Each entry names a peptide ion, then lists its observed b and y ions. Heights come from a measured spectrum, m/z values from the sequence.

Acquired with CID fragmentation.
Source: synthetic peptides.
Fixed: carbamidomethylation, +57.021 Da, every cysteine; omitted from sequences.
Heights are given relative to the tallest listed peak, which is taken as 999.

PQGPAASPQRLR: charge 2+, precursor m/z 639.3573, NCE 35
226.119 333 b2
283.140 166 b3
288.203 111 y2
444.304 166 y3
451.230 111 b5
495.759 222 b10²⁺
498.291 444 y9²⁺
522.267 333 b6
526.802 999 y10²⁺
552.301 333 b11²⁺
572.363 111 y4
590.831 721 y11²⁺
609.299 721 b7
669.415 278 y5
756.448 333 y6
827.485 111 y7
834.410 166 b9
990.512 166 b10
995.574 111 y9
1052.596 278 y10
1103.596 611 b11

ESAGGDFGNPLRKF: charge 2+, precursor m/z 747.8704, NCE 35
288.119 70 b3
294.181 70 y2
345.140 110 b4
402.162 40 b5
416.245 90 y7²⁺
450.282 140 y3
489.780 599 y8²⁺
517.189 140 b6
547.293 70 y9²⁺
563.366 80 y4
575.804 80 y10²⁺
601.283 160 b12²⁺
604.315 330 y11²⁺
639.833 180 y12²⁺
660.419 999 y5
664.257 150 b7
665.331 100 b13²⁺
683.349 490 y13²⁺
721.279 110 b8
774.462 130 y6
831.484 410 y7
835.322 70 b9
932.374 20 b10
978.552 649 y8
1045.458 30 b11
1093.579 90 y9
1150.600 130 y10
1201.560 330 b12
1207.622 220 y11
1278.659 30 y12
1329.655 40 b13
1365.691 20 y13

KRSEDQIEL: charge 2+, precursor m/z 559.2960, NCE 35
261.145 40 y2
285.203 20 b2
308.656 20 b5²⁺
372.685 50 b6²⁺
374.229 40 y3
429.227 200 b7²⁺
493.749 999 b8²⁺
501.278 50 b4
502.287 230 y4
616.305 290 b5
617.314 70 y5
744.363 130 b6
857.448 450 b7
986.490 40 b8
989.490 30 y8

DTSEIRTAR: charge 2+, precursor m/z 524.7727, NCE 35
175.119 30 y1
217.082 10 b2
308.698 160 y5²⁺
347.204 20 y3
416.735 30 y7²⁺
467.259 999 y8²⁺
503.305 30 y4
702.342 10 b6
874.427 40 b8

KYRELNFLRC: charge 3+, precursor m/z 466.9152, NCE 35
179.048 160 y1
289.158 20 b4²⁺
292.166 30 b2
298.155 50 y4²⁺
335.150 80 y2
345.700 20 b5²⁺
355.176 10 y5²⁺
402.722 50 b6²⁺
448.267 340 b3
476.239 30 y7²⁺
532.798 20 b8²⁺
554.290 160 y8²⁺
577.309 30 b4
595.302 230 y4
610.849 180 b9²⁺
635.822 999 y9²⁺
690.393 30 b5
709.345 70 y5
804.436 60 b6
822.429 10 y6

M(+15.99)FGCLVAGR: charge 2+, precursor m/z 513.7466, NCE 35
175.119 60 y1
232.140 190 y2
295.111 250 b2
303.178 589 y3
352.133 100 b3
366.695 10 y7²⁺
402.246 450 y4
440.229 20 y8²⁺
625.247 140 b5
675.361 250 y6
724.316 320 b6
732.382 999 y7
795.353 130 b7
852.374 20 b8
879.451 80 y8

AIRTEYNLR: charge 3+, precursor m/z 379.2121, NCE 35
175.119 40 y1
185.128 150 b2
201.627 30 y3²⁺
221.642 10 b4²⁺
283.158 160 y4²⁺
286.164 200 b5²⁺
288.203 180 y2
341.230 50 b3
367.695 260 b6²⁺
398.203 20 y6²⁺
402.246 430 y3
424.717 50 b7²⁺
442.277 20 b4
476.254 999 y7²⁺
481.259 10 b8²⁺
532.796 250 y8²⁺
565.309 230 y4
571.320 180 b5
734.383 20 b6

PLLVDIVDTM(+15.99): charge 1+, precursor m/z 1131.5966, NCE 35
324.228 30 b3
382.128 20 y3
423.297 110 b4
481.196 30 y4
538.324 440 b5
594.280 60 y5
651.408 579 b6
709.307 60 y6
750.476 679 b7
808.376 50 y7
865.503 999 b8
921.460 70 y8
966.551 679 b9